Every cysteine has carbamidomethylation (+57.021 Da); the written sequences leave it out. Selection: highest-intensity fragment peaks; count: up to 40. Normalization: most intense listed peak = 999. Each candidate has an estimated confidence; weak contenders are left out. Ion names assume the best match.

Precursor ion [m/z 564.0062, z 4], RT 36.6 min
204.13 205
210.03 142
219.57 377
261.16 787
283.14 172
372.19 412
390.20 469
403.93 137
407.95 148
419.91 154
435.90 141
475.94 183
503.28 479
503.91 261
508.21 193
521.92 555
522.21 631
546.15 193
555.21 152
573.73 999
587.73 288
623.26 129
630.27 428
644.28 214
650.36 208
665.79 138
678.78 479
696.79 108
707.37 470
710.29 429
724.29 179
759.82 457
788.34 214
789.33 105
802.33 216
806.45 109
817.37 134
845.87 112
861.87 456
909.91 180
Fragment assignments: no ion series assigned
Peptide matches: unknown

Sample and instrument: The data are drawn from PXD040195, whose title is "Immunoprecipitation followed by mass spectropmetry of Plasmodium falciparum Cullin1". This one is from Plasmodium falciparum 3D7. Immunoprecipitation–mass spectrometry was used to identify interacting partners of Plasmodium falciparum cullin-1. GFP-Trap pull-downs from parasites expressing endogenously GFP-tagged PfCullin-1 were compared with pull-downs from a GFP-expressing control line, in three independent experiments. The digest was prepared with trypsin. Fragment spectra were generated by HCD and measured on Q Exactive HF.